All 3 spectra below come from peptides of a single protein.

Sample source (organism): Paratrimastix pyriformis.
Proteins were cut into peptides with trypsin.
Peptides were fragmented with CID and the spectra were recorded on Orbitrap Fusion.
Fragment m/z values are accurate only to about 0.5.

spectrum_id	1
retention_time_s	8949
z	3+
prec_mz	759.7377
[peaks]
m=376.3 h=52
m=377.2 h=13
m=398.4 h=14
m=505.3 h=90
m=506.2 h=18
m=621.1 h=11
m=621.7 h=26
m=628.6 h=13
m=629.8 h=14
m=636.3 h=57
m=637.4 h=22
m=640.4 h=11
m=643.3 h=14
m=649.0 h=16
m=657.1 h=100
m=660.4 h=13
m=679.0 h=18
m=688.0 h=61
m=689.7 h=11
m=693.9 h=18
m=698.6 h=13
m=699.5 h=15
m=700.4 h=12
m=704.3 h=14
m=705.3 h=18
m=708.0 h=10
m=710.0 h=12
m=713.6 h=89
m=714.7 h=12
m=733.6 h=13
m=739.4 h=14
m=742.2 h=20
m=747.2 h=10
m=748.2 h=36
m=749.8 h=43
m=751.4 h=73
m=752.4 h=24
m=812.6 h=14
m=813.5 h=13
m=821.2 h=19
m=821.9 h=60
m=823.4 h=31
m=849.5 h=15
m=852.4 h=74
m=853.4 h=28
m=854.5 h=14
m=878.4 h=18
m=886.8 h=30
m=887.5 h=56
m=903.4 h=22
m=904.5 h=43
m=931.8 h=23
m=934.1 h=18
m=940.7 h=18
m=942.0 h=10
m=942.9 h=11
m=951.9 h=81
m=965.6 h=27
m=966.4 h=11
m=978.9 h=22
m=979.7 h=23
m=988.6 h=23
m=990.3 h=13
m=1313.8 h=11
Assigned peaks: y1 at 376.3, y2 at 505.3, y3 at 636.3, y4 at 751.4, y5 at 852.4, y6 at 965.6, y10²⁺ at 688.0, y14²⁺ at 940.7, b7 at 903.4, b11²⁺ at 657.1, b12²⁺ at 713.6, b15²⁺ at 886.8, b16²⁺ at 951.9, y10-H2O²⁺ at 679.0, b14-H2O²⁺ at 812.6, y1 M+1 at 377.2, y2 M+1 at 506.2, y3 M+1 at 637.4, y4 M+1 at 752.4, y5 M+1 at 853.4, y6 M+1 at 966.4
What it could be:
1) FHLPNFFPQLALTDMEK[TMT6plex] (0.99)

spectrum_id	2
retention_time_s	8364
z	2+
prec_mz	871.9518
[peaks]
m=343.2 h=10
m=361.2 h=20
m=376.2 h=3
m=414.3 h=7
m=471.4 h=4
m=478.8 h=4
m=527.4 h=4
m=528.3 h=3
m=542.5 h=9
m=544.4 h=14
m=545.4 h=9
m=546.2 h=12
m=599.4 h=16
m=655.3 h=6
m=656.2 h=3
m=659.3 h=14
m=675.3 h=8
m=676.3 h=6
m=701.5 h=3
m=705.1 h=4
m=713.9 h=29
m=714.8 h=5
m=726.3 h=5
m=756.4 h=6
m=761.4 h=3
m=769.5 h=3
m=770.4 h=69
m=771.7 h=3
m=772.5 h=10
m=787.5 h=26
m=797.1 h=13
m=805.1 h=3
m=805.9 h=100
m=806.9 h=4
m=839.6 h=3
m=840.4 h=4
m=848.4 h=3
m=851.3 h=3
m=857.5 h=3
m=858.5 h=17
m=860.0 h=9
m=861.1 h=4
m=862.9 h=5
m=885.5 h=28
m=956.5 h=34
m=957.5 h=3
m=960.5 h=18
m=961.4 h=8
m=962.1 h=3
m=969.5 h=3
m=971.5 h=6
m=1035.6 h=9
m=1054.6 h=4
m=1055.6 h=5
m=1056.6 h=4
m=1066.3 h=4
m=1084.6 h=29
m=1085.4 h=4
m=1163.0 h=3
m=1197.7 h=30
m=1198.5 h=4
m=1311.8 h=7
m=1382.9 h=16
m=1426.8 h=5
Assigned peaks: y5 at 546.2, y6 at 659.3, y7 at 787.5, y8 at 858.5, y9 at 971.5, y13 at 1382.9, b1 at 361.2, b4 at 701.5, b5 at 772.5, b6 at 885.5, b7 at 956.5, b8 at 1084.6, b9 at 1197.7, b10 at 1311.8, b11 at 1426.8, y4-H2O at 414.3, y7-H2O at 769.5, y7-NH3 at 770.4, y8-H2O at 840.4, a6 at 857.5, b7 M+1 at 957.5, b8 M+1 at 1085.4
What it could be:
1) [TMT6plex]-MPENALAQINDLAN (0.99)

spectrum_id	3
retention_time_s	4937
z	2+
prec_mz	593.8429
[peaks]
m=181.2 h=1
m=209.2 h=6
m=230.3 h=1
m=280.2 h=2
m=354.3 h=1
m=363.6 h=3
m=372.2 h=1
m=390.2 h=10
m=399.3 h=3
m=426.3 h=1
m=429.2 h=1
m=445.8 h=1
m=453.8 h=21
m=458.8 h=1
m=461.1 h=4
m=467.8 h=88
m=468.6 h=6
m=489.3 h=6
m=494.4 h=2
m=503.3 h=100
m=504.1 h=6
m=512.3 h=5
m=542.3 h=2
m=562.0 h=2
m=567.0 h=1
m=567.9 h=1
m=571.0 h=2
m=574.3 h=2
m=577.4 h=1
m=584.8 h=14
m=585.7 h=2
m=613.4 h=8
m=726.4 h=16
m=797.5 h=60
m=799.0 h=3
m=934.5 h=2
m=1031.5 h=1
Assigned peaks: y3 at 390.2, y4 at 461.1, b3 at 542.3, b4 at 613.4, b5 at 726.4, b6 at 797.5, b7 at 934.5, b7²⁺ at 467.8, b8²⁺ at 503.3, prec-H2O²⁺ at 584.8
What it could be:
1) [TMT6plex]-AQLALAHAY (0.99)

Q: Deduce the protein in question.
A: Nucleolar protein 56 (PAPYR_10545, A0ABQ8UBD6).

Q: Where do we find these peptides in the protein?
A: MPENALAQINDLAN (868-881), FHLPNFFPQLALTDMEK (942-958), AQLALAHAY (959-967).

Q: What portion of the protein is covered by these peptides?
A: That is 40 of 1322 residues, so 3%.